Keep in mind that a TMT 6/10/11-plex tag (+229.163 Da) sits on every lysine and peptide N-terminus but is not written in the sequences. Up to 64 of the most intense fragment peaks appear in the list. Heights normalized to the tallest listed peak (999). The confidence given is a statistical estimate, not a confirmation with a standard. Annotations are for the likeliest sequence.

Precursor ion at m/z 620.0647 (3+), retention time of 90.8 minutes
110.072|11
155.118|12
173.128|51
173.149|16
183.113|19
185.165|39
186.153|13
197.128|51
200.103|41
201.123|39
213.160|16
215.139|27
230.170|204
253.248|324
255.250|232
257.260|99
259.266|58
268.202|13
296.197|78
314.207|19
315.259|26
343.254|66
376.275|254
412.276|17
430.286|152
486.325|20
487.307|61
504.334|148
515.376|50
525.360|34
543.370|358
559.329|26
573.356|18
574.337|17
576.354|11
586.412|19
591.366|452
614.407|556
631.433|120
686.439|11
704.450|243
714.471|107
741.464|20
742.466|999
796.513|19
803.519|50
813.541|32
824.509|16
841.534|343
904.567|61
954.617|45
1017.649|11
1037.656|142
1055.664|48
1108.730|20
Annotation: 376.275 = y1, 504.334 = y2, 591.366 = y3, 704.450 = y4, 803.519 = y5, 904.567 = y6, 1017.649 = y7, 343.254 = b1, 430.286 = b2, 543.370 = b3, 614.407 = b4, 742.466 = b5, 841.534 = b6, 954.617 = b7, 1055.664 = b8, 486.325 = y2-H2O, 487.307 = y2-NH3, 573.356 = y3-H2O, 574.337 = y3-NH3, 686.439 = y4-H2O, 412.276 = b2-H2O, 525.360 = b3-H2O, 824.509 = b6-NH3, 1037.656 = b8-H2O, 315.259 = a1, 515.376 = a3, 586.412 = a4, 714.471 = a5, 813.541 = a6, 173.128 = internal-SI-CO, 183.113 = internal-SI-H2O, 185.165 = internal-VL-CO, 197.128 = internal-LT-H2O, 200.103 = internal-AQ, 201.123 = internal-SI, 213.160 = internal-VL, 215.139 = internal-LT, 296.197 = internal-VLT-H2O, 314.207 = internal-VLT, 230.170 = tag ion
ID: LSIAQVLTVISQK (99%)
Mods: only the fixed ones; Elemental formula: C79[13C]8H154N18[15N]2O23; Share of listed intensity explained: 83%; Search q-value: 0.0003; Precursor neutral mass: 1857.172 Da

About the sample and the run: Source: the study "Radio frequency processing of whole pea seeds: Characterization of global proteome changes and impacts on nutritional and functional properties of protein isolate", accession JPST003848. Derived from Lathyrus oleraceus subsp. oleraceus. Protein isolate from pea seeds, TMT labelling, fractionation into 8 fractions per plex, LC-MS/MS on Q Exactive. Conditions of this sample: material: seed protein isolate. The digestion used trypsin. Instrument of acquisition: Q Exactive.